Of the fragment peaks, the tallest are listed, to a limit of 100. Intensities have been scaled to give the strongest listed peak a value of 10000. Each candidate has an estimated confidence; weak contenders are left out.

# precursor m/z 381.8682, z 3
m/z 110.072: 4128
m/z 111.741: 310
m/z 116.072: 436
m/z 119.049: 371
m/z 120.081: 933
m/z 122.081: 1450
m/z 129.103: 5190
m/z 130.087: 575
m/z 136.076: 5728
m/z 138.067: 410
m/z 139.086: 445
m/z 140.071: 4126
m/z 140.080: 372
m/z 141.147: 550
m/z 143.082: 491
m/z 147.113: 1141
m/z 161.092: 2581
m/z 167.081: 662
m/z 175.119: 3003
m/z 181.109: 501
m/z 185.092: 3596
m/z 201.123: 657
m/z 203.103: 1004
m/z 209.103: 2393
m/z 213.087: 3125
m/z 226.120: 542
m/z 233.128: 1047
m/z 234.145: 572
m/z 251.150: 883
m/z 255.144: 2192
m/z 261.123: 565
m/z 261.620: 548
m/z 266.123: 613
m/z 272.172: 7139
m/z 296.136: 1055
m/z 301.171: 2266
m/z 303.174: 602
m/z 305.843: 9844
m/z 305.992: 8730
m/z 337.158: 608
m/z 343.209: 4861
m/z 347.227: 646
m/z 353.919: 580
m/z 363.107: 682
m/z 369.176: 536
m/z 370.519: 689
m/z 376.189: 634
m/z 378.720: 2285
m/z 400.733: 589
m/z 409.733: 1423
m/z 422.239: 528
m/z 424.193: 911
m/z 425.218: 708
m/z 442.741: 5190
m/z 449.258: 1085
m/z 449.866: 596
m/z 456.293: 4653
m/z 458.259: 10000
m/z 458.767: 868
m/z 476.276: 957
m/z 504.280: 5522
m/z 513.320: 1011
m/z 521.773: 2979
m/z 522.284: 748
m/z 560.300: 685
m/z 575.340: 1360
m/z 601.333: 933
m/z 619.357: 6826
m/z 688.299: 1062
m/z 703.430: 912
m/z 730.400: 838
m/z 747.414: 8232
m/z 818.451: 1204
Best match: TSAHQYLAPR (confidence 0.99)
Monoisotopic mass: 1142.5833 Da | Matched intensity: 40% | From protein: NAD(P)H pyrophosphatase NUDT13, mitochondrial (NUDT13, Q86X67) | Position in protein: 61-70 | Taxon: Homo sapiens | Observed mass: 1142.583 Da | Order taken from the database: S2-A3
Fragment ions:
mz,ion
110.072,imm(H)
136.076,imm(Y)
161.092,a2
175.119,y1
255.144,y2-NH3
272.172,y2
296.136,SAH internal
343.209,y3
376.189,precursor-NH3^3+
424.193,SAHQ internal
442.741,y7^2+
456.293,y4
521.773,y9^2+
619.357,y5
688.299,b6
747.414,y6

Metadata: The sample was sourced from Homo sapiens. Note that fragmentation was by HCD.